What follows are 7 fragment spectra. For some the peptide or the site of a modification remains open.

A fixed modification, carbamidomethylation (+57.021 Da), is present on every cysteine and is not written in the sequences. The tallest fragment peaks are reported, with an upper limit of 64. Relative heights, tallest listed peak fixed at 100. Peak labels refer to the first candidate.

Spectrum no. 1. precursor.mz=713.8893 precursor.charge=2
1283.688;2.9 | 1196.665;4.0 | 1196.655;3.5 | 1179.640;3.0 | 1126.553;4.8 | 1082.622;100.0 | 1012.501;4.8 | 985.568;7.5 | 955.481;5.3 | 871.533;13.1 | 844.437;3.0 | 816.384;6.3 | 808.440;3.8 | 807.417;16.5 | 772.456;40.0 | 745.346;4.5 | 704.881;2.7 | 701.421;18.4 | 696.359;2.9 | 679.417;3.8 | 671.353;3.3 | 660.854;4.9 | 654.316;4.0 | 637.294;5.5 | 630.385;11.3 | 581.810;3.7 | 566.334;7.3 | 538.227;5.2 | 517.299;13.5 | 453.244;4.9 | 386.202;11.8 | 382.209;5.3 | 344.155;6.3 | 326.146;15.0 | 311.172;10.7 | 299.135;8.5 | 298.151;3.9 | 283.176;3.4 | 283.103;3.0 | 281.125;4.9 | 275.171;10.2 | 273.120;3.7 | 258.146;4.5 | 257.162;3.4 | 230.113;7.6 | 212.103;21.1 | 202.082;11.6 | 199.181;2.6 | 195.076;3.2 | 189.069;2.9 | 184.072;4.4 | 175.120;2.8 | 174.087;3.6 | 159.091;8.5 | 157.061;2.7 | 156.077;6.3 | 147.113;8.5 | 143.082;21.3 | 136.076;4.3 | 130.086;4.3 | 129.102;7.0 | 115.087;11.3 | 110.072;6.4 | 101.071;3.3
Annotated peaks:
m/z 147.113: y1 +K
m/z 275.171: y2 +Q
m/z 517.299: y4 +IE
m/z 630.385: y5 +L
m/z 701.421: y6 +A
m/z 772.456: y7 +A
m/z 871.533: y8 +V
m/z 985.568: y9 +N
m/z 1082.622: y10 +P
m/z 1196.665: y11 +N
m/z 1283.688: y12 +S
m/z 143.082: b2 +AA
m/z 230.113: b3 +S
m/z 344.155: b4 +N
m/z 654.316: b7 +PNV
m/z 129.102: y1-H2O
m/z 130.086: y1-NH3
m/z 257.162: y2-H2O
m/z 258.146: y2-NH3
m/z 386.202: y3-H2O
m/z 1179.640: y11-NH3
m/z 212.103: b3-H2O
m/z 326.146: b4-H2O
m/z 538.227: b6-NH3
m/z 637.294: b7-NH3
m/z 115.087: a2
m/z 704.881: precursor-NH3++
m/z 174.087: internal SN-CO
m/z 184.072: internal SN-H2O
m/z 202.082: internal SN
m/z 273.120: internal ASN
m/z 281.125: internal SNP-H2O
m/z 299.135: internal SNP
m/z 311.172: internal PNV
m/z 382.209: internal PNVA
m/z 453.244: internal PNVAA
m/z 566.334: internal PNVAAL
m/z 101.071: imm. Q
ID: AASNPNVAALIEQK as its M+1 isotope
How sure: 99%
Alternatives: none found

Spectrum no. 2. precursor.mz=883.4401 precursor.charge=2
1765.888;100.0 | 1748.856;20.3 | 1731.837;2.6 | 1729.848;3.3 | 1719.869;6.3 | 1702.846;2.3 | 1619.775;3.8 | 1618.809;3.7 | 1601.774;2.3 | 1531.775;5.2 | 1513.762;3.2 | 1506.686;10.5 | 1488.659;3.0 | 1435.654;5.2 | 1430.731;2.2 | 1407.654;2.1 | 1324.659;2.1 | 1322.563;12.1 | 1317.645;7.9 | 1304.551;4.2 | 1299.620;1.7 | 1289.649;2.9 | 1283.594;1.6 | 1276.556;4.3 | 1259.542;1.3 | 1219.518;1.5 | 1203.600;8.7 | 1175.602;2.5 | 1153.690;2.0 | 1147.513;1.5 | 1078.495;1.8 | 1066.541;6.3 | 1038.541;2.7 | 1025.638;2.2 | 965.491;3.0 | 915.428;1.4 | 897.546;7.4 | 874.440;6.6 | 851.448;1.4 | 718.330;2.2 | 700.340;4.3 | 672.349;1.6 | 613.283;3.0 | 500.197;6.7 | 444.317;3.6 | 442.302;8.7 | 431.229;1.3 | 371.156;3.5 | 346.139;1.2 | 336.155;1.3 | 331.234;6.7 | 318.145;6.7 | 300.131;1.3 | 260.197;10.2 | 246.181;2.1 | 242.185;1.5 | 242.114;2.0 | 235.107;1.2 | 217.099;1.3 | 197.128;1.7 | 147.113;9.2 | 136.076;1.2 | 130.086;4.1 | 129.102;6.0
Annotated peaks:
m/z 147.113: y1 +K
m/z 260.197: y2 +L
m/z 331.234: y3 +A
m/z 444.317: y4 +L
m/z 851.448: y7 +YS[Formyl]E
m/z 965.491: y8 +N
m/z 1066.541: y9 +T
m/z 1203.600: y10 +H
m/z 1317.645: y11 +N
m/z 1430.731: y12 +L
m/z 1531.775: y13 +T
m/z 1618.809: y14 +S
m/z 235.107: b2 +FS
m/z 336.155: b3 +T
m/z 700.340: b6 +LNH
m/z 915.428: b8 +TN
m/z 1078.495: b9 +Y
m/z 1322.563: b11 +S[Formyl]E
m/z 1435.654: b12 +L
m/z 718.330: b12++
m/z 1506.686: b13 +A
m/z 1619.775: b14 +L
m/z 129.102: y1-H2O
m/z 130.086: y1-NH3
m/z 242.185: y2-H2O
m/z 1513.762: y13-H2O
m/z 217.099: b2-H2O
m/z 318.145: b3-H2O
m/z 431.229: b4-H2O
m/z 1304.551: b11-H2O
m/z 672.349: a6
m/z 1407.654: a12
m/z 874.440: precursor-H2O++
m/z 136.076: imm. Y
ID: FSTLNHTNYS[Formyl]ELALK
How sure: 80%
Alternatives: none found

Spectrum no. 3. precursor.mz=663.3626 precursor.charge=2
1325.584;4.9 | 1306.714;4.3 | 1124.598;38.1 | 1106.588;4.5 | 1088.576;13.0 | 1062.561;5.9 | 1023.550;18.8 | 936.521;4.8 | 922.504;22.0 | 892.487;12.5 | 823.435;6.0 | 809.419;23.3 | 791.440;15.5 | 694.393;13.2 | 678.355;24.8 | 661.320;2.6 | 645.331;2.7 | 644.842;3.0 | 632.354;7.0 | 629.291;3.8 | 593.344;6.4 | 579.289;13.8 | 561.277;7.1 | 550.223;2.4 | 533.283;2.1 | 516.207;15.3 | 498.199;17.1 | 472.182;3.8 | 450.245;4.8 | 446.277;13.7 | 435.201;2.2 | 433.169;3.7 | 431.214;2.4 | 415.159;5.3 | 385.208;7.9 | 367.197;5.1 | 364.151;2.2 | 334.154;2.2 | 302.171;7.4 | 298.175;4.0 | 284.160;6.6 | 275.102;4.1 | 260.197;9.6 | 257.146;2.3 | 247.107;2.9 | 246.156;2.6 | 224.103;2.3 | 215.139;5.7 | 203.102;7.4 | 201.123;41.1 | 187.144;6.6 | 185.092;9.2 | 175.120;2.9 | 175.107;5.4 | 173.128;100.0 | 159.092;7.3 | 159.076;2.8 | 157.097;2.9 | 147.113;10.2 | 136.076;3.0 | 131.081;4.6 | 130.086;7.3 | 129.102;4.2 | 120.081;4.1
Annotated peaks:
m/z 147.113: y1 +K
m/z 260.197: y2 +L
m/z 446.277: y3 +W
m/z 593.344: y4 +F
m/z 694.393: y5 +T
m/z 809.419: y6 +D
m/z 922.504: y7 +L
m/z 1023.550: y8 +T
m/z 1124.598: y9 +T
m/z 201.123: b2 +SL
m/z 302.171: b3 +T
m/z 129.102: y1-H2O
m/z 130.086: y1-NH3
m/z 1106.588: y9-H2O
m/z 284.160: b3-H2O
m/z 385.208: b4-H2O
m/z 173.128: a2
m/z 175.107: internal TT-CO
m/z 185.092: internal TT-H2O
m/z 187.144: internal LT-CO
m/z 203.102: internal TT
m/z 215.139: internal LT
m/z 334.154: internal FW
m/z 364.151: internal DTF
m/z 431.214: internal TTLD
m/z 435.201: internal TFW
m/z 120.081: imm. F
m/z 159.092: imm. W
ID: SLTTLDTFWLK as its M+1 isotope
How sure: 99%
Alternatives: none found

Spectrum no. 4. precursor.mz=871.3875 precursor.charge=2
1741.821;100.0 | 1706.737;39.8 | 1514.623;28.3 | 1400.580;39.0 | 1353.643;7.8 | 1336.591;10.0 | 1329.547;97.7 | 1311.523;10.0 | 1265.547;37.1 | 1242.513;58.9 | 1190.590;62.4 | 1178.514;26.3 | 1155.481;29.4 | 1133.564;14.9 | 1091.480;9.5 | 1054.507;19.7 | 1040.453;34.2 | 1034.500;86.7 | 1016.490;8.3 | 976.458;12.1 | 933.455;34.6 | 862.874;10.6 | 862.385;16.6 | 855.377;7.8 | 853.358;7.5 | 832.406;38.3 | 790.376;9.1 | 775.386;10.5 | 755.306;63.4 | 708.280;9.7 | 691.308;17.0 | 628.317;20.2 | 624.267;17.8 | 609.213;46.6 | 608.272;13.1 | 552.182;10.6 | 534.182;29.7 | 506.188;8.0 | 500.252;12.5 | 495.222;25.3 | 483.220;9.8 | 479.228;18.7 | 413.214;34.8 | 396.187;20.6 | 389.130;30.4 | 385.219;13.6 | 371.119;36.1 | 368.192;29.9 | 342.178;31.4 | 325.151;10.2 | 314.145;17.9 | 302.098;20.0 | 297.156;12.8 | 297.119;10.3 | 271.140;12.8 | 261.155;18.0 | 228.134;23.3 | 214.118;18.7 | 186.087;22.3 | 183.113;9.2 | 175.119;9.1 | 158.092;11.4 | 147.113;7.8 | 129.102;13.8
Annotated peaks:
m/z 175.119: y1 +R
m/z 500.252: y4 +TSH
m/z 628.317: y6 +GA
m/z 775.386: y7 +F
m/z 832.406: y8 +G
m/z 933.455: y9 +T
m/z 1034.500: y10 +T
m/z 1133.564: y11 +V
m/z 1190.590: y12 +G
m/z 1353.643: y13 +Y
m/z 302.098: b3 +[Formyl]-GTD
m/z 389.130: b4 +S
m/z 609.213: b6 +YG
m/z 708.280: b7 +V
m/z 1242.513: b13
m/z 158.092: y1-NH3
m/z 1016.490: y10-H2O
m/z 371.119: b4-H2O
m/z 534.182: b5-H2O
m/z 862.385: precursor-H2O++
m/z 862.874: precursor-NH3++
ID: [Formyl]-GTDSYGVTTGFGATSHR
How sure: 85%
Alternatives: none found
Probable second peptide in the scan: AGVNASSDWVM[Oxidation]ESMNK (2+), giving y1 147.113, b3 228.134, y2 261.155, b4 342.178, b5 413.214, y4 479.228, y5 608.272, y6 755.306, y8 1040.453, y9 1155.481, y11 1329.547, y12 1400.580, y13 1514.623

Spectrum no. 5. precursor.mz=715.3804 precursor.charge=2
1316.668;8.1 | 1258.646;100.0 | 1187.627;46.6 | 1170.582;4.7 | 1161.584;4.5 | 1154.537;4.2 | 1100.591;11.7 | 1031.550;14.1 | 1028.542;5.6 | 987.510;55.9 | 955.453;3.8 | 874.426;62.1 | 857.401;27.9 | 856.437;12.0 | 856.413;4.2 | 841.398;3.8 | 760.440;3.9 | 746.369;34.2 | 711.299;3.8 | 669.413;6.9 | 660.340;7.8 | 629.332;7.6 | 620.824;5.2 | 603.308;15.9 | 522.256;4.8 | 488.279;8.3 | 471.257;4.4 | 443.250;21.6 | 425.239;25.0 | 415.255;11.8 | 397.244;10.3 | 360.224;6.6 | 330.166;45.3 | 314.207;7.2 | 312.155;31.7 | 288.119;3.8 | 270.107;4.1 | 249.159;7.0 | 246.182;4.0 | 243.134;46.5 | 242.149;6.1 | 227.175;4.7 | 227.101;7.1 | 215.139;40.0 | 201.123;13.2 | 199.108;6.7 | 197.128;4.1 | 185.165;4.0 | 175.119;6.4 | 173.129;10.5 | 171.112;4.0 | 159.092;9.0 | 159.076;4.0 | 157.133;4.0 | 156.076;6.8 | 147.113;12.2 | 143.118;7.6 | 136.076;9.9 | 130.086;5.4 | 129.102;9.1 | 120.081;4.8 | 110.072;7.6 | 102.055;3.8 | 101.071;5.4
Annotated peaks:
m/z 147.113: y1 +K
m/z 246.182: y2 +V
m/z 360.224: y3 +N
m/z 488.279: y4 +Q
m/z 603.308: y5 +D
m/z 746.369: y6 +E[Methyl]
m/z 874.426: y7 +Q
m/z 987.510: y8 +I
m/z 1100.591: y9 +L
m/z 1187.627: y10 +S
m/z 1316.668: y11 +E
m/z 243.134: b2 +IE
m/z 330.166: b3 +S
m/z 443.250: b4 +L
m/z 129.102: y1-H2O
m/z 130.086: y1-NH3
m/z 471.257: y4-NH3
m/z 856.413: y7-H2O
m/z 857.401: y7-NH3
m/z 312.155: b3-H2O
m/z 425.239: b4-H2O
m/z 215.139: a2
m/z 415.255: a4
m/z 173.129: internal SL-CO
m/z 201.123: internal SL
m/z 227.175: internal LI
m/z 242.149: internal IQ
m/z 314.207: internal SLI
m/z 101.071: imm. Q
m/z 102.055: imm. E
ID: IESLIQE[Methyl]DQNVK
How sure: 90%
Alternatives: none found

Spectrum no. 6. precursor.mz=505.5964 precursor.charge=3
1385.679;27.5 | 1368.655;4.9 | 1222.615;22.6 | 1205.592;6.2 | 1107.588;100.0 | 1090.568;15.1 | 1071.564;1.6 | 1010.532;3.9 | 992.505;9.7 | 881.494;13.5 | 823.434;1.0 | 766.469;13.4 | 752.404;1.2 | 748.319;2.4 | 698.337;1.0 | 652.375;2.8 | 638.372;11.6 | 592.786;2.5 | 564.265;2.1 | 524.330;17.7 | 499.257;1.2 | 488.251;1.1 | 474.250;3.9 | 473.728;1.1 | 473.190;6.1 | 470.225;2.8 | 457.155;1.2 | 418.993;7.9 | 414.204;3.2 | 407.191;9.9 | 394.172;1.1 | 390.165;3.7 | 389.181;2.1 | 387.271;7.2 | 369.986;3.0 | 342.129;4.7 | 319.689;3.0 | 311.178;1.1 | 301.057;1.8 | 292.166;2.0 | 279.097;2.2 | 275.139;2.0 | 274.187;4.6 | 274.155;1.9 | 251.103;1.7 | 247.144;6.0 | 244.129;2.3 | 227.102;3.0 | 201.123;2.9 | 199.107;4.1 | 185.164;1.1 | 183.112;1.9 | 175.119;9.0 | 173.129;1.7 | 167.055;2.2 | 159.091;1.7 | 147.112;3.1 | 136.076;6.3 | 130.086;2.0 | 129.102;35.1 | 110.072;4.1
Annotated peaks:
m/z 175.119: y1 +R
m/z 274.187: y2 +V
m/z 387.271: y3 +I
m/z 524.330: y4 +H
m/z 638.372: y5 +N
m/z 319.689: y5++
m/z 766.469: y6 +K
m/z 881.494: y7 +D
m/z 1010.532: y8 +E
m/z 1107.588: y9 +P
m/z 1222.615: y10 +D
m/z 1385.679: y11 +Y
m/z 292.166: b2 +KY
m/z 407.191: b3 +D
m/z 748.319: b6 +PED
m/z 564.265: b9++ +KNH
m/z 311.178: y5-NH3++
m/z 1090.568: y9-NH3
m/z 1205.592: y10-NH3
m/z 1368.655: y11-NH3
m/z 274.155: b2-H2O
m/z 275.139: b2-NH3
m/z 389.181: b3-H2O
m/z 390.165: b3-NH3
m/z 499.257: precursor-H2O+++
m/z 199.107: internal PE-CO
m/z 227.102: internal PE
m/z 244.129: internal DK
m/z 251.103: internal YD-CO
m/z 279.097: internal YD
m/z 342.129: internal DPE
m/z 457.155: internal DPED
m/z 470.225: internal PEDK
m/z 110.072: imm. H
m/z 136.076: imm. Y
ID: KYDPEDKNHIVR as its M+1 isotope
How sure: 99%
Alternatives: none found

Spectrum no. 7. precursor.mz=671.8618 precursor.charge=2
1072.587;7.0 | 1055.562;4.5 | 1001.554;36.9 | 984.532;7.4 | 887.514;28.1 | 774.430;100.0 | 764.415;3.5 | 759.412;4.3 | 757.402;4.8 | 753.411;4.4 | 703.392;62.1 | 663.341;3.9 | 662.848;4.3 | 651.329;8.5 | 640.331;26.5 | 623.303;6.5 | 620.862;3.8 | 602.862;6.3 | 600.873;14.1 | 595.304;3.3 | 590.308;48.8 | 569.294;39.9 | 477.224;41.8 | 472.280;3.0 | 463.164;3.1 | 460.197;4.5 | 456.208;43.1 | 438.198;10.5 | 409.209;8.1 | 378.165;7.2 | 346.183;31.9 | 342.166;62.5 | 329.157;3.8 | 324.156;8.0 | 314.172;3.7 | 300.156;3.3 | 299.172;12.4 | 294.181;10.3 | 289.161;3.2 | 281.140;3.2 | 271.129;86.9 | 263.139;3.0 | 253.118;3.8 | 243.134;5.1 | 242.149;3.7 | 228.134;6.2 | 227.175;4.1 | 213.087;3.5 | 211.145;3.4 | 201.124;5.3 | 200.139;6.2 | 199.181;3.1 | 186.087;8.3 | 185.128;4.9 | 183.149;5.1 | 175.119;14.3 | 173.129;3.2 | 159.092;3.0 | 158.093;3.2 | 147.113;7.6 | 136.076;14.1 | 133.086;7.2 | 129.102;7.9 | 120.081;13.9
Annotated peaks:
m/z 175.119: y1 +R
m/z 289.161: y2 +N
m/z 346.183: y3 +G
m/z 477.224: y4 +M
m/z 590.308: y5 +I
m/z 703.392: y6 +L
m/z 774.430: y7 +A
m/z 887.514: y8 +L
m/z 1001.554: y9 +N
m/z 1072.587: y10 +A
m/z 271.129: b2 +[Formyl]-EL
m/z 342.166: b3 +A
m/z 456.208: b4 +N
m/z 569.294: b5 +L
m/z 640.331: b6 +A
m/z 753.411: b7 +L
m/z 158.093: y1-NH3
m/z 329.157: y3-NH3
m/z 460.197: y4-NH3
m/z 757.402: y7-NH3
m/z 984.532: y9-NH3
m/z 1055.562: y10-NH3
m/z 253.118: b2-H2O
m/z 324.156: b3-H2O
m/z 438.198: b4-H2O
m/z 623.303: b6-NH3
m/z 243.134: a2
m/z 314.172: a3
m/z 663.341: precursor-NH3++
m/z 185.128: internal LA
m/z 186.087: internal AN
m/z 199.181: internal LI-CO
m/z 200.139: internal NL-CO
m/z 227.175: internal LI
m/z 228.134: internal NL
m/z 299.172: internal LAN
ID: [Formyl]-ELANLALIMGNR
How sure: 90%
Alternatives: none found

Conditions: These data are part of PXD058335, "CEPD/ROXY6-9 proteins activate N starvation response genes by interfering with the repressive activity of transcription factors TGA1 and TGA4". Sample source (organism): Arabidopsis thaliana. Digestion: trypsin. What were the spectra measured on? Q Exactive HF. Fragment peaks have been charge-reduced to 1+ wherever their charge could be determined.